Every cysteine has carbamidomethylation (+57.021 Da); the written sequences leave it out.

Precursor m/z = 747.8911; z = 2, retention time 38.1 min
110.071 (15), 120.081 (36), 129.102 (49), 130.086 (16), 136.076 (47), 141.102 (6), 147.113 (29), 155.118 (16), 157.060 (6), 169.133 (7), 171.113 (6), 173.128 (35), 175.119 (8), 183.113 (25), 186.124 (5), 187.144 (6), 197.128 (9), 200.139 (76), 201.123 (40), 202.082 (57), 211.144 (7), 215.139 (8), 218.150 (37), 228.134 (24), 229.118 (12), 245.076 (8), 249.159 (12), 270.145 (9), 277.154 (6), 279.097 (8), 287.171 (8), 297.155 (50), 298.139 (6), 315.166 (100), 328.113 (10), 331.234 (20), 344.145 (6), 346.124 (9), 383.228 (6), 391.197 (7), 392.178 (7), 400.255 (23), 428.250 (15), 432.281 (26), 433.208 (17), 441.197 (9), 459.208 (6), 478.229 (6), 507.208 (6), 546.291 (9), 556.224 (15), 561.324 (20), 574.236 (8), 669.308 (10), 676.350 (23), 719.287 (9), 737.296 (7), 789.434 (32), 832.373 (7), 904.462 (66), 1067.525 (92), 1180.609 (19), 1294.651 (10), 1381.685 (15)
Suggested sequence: ISNLYDLDETIAK - 0.99
Modifications: none
Mass error: +4.2 ppm
Bonds covered: 12 of 12
Precursor neutral mass: 1493.768 Da
Peak assignments:
110.071 15 unknown
120.081 36 unknown
129.102 49 y1-H2O
130.086 16 y1-NH3
136.076 47 immonium Y
141.102 6 unknown
147.113 29 y1
155.118 16 unknown
157.060 6 unknown
169.133 7 unknown
171.113 6 unknown
173.128 35 a2
175.119 8 unknown
183.113 25 b2-H2O
186.124 5 unknown
187.144 6 internal-TI-CO
197.128 9 internal-TI-H2O
200.139 76 y2-H2O
201.123 40 b2
202.082 57 internal-SN
211.144 7 unknown
215.139 8 internal-TI
218.150 37 y2
228.134 24 internal-NL
229.118 12 internal-DL
245.076 8 internal-DE
249.159 12 internal-LY-CO
270.145 9 unknown
277.154 6 internal-LY
279.097 8 internal-YD
287.171 8 a3
297.155 50 b3-H2O
298.139 6 b3-NH3
315.166 100 b3
328.113 10 internal-DET-H2O
331.234 20 y3
344.145 6 internal-DLD
346.124 9 internal-DET
383.228 6 unknown
391.197 7 internal-NLY
392.178 7 internal-LYD
400.255 23 a4
428.250 15 b4
432.281 26 y4
433.208 17 unknown
441.197 9 unknown
459.208 6 internal-LDET
478.229 6 internal-SNLY
507.208 6 internal-YDLD
546.291 9 unknown
556.224 15 unknown
561.324 20 y5
574.236 8 unknown
669.308 10 unknown
676.350 23 y6
719.287 9 unknown
737.296 7 unknown
789.434 32 y7
832.373 7 unknown
904.462 66 y8
1067.525 92 y9
1180.609 19 y10
1294.651 10 y11
1381.685 15 y12

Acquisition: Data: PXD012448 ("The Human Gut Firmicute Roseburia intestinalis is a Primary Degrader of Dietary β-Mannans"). Organism of origin: Roseburia intestinalis L1-82. The study asks how the gut Firmicute Roseburia intestinalis degrades dietary β-mannans. Cultures grown on YCFA with glucose or acetylated galactoglucomannan (AcGGM) as sole carbon source were compared by label-free proteomics of gel-fractionated proteins. Experimental condition: strain: L1-82; genome: PRJNA30005; medium: YCFA with 0.5% glucose; time: mid-exponential phase. Digested with trypsin. The instrument was Q Exactive, and the fragmentation method was HCD.